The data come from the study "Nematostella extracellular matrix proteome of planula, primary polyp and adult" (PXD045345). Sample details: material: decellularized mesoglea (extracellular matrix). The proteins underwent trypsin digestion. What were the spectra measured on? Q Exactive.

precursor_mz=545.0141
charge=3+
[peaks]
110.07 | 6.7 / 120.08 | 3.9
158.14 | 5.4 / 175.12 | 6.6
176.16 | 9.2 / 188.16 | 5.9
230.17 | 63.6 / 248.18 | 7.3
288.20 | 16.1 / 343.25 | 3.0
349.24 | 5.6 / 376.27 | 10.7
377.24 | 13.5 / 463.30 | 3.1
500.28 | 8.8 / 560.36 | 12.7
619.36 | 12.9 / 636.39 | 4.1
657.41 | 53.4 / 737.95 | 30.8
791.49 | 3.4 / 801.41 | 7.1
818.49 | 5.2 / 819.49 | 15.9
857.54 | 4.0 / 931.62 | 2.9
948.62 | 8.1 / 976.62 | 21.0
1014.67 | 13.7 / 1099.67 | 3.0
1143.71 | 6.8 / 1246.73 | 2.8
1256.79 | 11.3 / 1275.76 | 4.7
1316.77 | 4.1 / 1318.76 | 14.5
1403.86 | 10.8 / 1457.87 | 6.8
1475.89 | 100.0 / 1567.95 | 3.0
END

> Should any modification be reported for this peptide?
The answer is yes: a TMT 6/10/11-plex tag on the N-terminus, a TMT 6/10/11-plex tag on K4 and a TMT 6/10/11-plex tag on K8.

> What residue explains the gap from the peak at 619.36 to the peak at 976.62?
Gap: 357.26 | Match: lysine (K) with a TMT 6/10/11-plex tag | Residue mass: 357.26

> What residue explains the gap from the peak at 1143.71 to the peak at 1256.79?
The observed gap, 113.08, agrees with the residue mass of leucine or isoleucine (L/I), 113.08.

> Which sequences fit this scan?
1. [+229.1629]-FIEK[+229.1629]PPSK[+229.1629]: 0.99

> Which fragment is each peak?
Imm-F at 120.08; tag ion at 230.17; a1 at 349.24; y1 at 376.27; b1 at 377.24; y2 at 463.30; y3 at 560.36; b3 at 619.36; y4 at 657.41; a4 at 948.62; b4 at 976.62; y5 at 1014.67; y6 at 1143.71; y7 at 1256.79

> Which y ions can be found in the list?
y1, y2, y3, y4, y5, y6 and y7.